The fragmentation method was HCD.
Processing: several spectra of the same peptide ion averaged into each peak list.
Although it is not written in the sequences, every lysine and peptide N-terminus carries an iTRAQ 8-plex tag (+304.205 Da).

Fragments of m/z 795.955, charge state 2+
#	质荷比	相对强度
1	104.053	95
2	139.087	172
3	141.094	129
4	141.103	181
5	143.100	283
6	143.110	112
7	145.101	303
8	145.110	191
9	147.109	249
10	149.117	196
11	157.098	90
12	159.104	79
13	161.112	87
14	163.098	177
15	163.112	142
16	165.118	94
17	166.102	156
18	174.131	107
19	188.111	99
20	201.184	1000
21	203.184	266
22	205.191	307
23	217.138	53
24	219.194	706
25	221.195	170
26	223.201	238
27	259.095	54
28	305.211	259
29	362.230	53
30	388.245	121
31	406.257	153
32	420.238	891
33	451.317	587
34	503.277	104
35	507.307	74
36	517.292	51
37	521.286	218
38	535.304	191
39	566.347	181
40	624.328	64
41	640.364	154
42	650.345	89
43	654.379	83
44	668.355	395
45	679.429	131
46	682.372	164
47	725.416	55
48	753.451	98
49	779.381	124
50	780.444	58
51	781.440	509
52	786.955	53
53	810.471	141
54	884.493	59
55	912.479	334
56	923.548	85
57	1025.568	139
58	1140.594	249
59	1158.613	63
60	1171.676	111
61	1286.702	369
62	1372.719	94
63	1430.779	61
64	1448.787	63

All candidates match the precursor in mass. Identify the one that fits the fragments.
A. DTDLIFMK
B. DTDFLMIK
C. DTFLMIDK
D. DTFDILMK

C fits best. Looking at matched b and y ions, we get 5 for A, 5 for B, 13 for C and 7 for D.

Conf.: 99%
Peak identities:
- 104.053: imm. M
- 305.211: tag ion
- 420.238: b1
- 451.317: y1
- 503.277: b2-18
- 521.286: b2
- 566.347: y2
- 640.364: a3
- 650.345: b3-18
- 668.355: b3
- 679.429: y3
- 753.451: a4
- 781.440: b4
- 786.955: p-18^2
- 810.471: y4
- 884.493: a5
- 912.479: b5
- 923.548: y5
- 1025.568: b6
- 1140.594: b7
- 1171.676: y7